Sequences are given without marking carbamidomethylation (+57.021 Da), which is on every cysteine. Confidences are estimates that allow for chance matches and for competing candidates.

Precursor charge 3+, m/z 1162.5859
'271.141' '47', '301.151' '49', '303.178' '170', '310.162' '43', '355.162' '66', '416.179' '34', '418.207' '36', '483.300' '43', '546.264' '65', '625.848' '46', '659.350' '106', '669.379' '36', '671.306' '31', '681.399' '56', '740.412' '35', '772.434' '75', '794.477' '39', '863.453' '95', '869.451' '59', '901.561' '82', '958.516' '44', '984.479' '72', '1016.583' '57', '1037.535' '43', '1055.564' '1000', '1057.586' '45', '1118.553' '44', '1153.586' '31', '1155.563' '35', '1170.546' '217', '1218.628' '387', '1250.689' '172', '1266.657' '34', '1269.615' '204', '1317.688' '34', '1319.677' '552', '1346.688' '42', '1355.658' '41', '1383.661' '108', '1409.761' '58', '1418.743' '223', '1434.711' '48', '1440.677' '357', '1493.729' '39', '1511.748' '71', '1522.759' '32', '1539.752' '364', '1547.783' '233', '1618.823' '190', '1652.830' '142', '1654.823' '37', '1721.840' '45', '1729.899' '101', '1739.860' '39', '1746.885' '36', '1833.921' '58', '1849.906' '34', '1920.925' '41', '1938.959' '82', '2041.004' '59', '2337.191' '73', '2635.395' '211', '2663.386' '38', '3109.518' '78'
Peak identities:
1055.56 y9
1319.68 y11
1218.63 y10
1539.75 b15
1440.68 b14
1547.78 y13
1418.74 y12
1170.55 b11
1269.62 b12
1618.82 y14
303.18 y3
1652.83 b16
1383.66 b13
659.35 y6
1938.96 b19
772.43 y7
984.48 b9
1511.75 a15
546.26 y5
869.45 b8
1833.92 y16
271.14 VNG internal
1721.84 b17-H2O
958.52 y8
1355.66 a13
1739.86 b17
1746.89 y15
418.21 y4
669.38 b6
740.41 b7
1849.91 b18-H2O
416.18 SQAE internal
Putative IDs:
#1 LASLHFAEDADVNGVLSQAEVTYPWLLQDGAR: confident
Calculated monoisotopic mass: 3484.7263 Da
Bonds covered: 23 of 31
Organism: Sordaria macrospora
Precursor neutral mass: 3484.736 Da
Stretches of unproven order: L1-F6, A10-D11, G30-R32

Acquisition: The sample analysed here came from Sordaria macrospora. Experimental condition: material: mycelium; medium: Sordaria Westergaard's medium with 50 nM biotin and 40 mg/L arginine; time: 4 days growth; treatment: biotin boost 10 µM, 30 min; extract: biotin affinity purification (Strep-Tactin). Enzymatic digestion was performed using trypsin. These spectra were measured on Q Exactive HF. Charge deconvolution was applied to those fragments whose charge was readable.